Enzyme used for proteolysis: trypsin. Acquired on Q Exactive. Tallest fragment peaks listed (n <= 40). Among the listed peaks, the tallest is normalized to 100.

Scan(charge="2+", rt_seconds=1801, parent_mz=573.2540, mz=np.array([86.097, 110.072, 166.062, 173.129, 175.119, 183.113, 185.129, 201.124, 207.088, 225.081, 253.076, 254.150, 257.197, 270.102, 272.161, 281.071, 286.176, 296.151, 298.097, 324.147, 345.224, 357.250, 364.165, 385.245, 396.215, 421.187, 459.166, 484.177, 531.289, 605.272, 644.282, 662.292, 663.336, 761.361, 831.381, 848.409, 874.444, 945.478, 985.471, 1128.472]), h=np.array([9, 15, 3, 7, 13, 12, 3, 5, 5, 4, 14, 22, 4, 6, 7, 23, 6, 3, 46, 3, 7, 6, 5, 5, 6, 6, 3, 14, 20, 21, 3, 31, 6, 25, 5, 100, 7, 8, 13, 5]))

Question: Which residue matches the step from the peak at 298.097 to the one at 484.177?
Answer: The residue matching the gap of 186.080 is tryptophan (W), residue mass 186.079.

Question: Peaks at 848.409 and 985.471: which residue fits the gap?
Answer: The gap amounts to 137.062; the matching residue is histidine (H) at residue mass 137.059.

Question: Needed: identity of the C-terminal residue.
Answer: Arginine (R)

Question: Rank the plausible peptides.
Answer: C[+57.0215]HWMGEAVR
Match confidence: 99%
Runners-up: nothing close

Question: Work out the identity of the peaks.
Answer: y1+ at 175.119, y3+ at 345.224, y5+ at 531.289, y7+ at 848.409, y8+ at 985.471, b2+ at 298.097, b3+ at 484.177, y7-NH3+ at 831.381, a2+ at 270.102, internal HW-CO at 296.151, internal HW at 324.147, immonium H at 110.072
Another precursor seems to contribute: VTALVGPSGC[+57.0215]GK/2 at m/z 573.30, with b2+ at 201.124, b3+ at 272.161, y3+ at 364.165, b4+ at 385.245, y4+ at 421.187, y6+ at 605.272, y7+ at 662.292, y8+ at 761.361, y9+ at 874.444, y10+ at 945.478